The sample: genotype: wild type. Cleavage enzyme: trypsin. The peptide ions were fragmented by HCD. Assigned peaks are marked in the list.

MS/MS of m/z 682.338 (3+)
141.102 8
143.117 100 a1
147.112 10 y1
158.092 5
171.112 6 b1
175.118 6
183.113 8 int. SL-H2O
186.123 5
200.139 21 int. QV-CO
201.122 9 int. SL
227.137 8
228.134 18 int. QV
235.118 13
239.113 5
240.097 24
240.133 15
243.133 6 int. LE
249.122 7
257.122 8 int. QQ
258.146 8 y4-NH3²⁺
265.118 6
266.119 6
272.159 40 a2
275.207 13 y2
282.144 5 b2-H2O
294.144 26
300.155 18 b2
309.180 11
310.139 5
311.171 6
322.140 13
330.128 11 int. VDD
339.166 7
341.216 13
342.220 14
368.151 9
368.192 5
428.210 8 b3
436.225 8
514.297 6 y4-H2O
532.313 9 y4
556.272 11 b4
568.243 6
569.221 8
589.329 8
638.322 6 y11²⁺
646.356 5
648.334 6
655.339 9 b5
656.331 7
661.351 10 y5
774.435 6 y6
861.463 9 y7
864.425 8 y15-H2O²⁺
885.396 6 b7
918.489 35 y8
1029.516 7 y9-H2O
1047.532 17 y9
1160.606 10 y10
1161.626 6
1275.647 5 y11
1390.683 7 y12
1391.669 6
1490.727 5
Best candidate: [Carbamidomethyl]-LEQQVDDLEGSLEQEKK [0.85]
Modifications: carbamidomethylation on the N-terminus
Bond coverage: 15 of 16
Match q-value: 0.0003
Measured neutral mass: 2043.992 Da